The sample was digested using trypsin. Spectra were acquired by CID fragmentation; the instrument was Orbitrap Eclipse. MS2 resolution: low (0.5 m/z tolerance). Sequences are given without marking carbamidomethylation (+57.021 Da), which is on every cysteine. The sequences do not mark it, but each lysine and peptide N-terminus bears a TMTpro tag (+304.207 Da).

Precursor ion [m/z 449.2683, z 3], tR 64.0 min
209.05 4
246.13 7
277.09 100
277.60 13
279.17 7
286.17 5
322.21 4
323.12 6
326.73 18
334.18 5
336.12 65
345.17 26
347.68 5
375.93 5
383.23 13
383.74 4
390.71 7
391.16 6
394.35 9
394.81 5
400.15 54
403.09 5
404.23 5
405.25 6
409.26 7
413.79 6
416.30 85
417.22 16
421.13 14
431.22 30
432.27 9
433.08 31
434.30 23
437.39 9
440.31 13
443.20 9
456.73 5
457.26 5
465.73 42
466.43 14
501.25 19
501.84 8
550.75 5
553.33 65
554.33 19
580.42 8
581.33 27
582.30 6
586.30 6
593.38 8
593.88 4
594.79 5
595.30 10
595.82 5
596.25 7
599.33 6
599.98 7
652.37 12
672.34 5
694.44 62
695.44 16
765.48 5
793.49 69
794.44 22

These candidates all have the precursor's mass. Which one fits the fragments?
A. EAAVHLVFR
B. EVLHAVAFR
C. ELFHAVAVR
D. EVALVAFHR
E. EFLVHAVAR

Answer: E (EFLVHAVAR). Count of matched b and y ions: 6 for A, 4 for B, 10 for C, 3 for D and 19 for E.

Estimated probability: 0.99
Matched peaks: [(246.13, "y2"), (345.17, "y3"), (416.30, "y4"), (277.09, "y5^2"), (652.37, "y6"), (326.73, "y6^2"), (765.48, "y7"), (383.23, "y7^2"), (581.33, "b2"), (694.44, "b3"), (793.49, "b4"), (465.73, "b5^2"), (501.25, "b6^2"), (553.33, "y5 or a2"), (417.22, "y4 M+1"), (582.30, "b2 M+1"), (695.44, "b3 M+1"), (794.44, "b4 M+1")]